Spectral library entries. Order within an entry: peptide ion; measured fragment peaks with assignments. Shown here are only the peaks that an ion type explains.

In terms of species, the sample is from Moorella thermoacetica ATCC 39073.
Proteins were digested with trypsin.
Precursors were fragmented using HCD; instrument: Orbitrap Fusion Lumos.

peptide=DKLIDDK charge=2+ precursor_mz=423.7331
m/z 700.3590 intensiteit 11.9 (b6)
m/z 603.3362 intensiteit 28.7 (y5)
m/z 490.2515 intensiteit 19.1 (y4)
m/z 377.1672 intensiteit 30.3 (y3)
m/z 357.2158 intensiteit 12.2 (b3)
m/z 339.2032 intensiteit 10.4 (b3-H2O)
m/z 262.1400 intensiteit 48.1 (y2)
m/z 244.1295 intensiteit 16.4 (b2)
m/z 226.1189 intensiteit 24.2 (b2-H2O)
m/z 147.1131 intensiteit 54.2 (y1)
m/z 130.0866 intensiteit 34.1 (y1-NH3)
m/z 129.1026 intensiteit 100.0 (y1-H2O)
Conf.: confident